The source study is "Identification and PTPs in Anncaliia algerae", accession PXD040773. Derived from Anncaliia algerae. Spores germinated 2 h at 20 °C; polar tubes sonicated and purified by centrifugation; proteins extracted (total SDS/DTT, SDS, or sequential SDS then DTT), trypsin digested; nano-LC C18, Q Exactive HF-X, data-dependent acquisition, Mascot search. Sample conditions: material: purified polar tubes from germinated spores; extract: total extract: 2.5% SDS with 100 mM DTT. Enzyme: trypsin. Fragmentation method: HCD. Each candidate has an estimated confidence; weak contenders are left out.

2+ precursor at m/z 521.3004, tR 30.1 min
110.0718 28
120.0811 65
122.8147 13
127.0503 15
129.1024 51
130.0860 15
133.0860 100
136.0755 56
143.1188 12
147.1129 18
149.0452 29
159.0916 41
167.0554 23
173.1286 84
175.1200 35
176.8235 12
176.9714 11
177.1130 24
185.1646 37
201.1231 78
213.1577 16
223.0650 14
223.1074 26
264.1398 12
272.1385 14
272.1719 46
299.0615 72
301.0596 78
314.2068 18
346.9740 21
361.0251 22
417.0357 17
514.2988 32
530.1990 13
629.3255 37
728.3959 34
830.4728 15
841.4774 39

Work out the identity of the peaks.
175.12 = y1 | 272.17 = y2 | 514.30 = y4 | 629.33 = y5 | 728.40 = y6 | 841.48 = y7 | 201.12 = b2 | 314.21 = b3 | 173.13 = a2

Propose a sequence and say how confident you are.
SILVDLEPR (prob. 99%)

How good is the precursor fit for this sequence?
Compared with the calculated m/z (521.3006), the error amounts to -0.3 ppm.

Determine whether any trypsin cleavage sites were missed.
None were missed.

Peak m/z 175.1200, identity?
The identity of the m/z 175.1200 peak is y1: the last residue (R), charge 1+.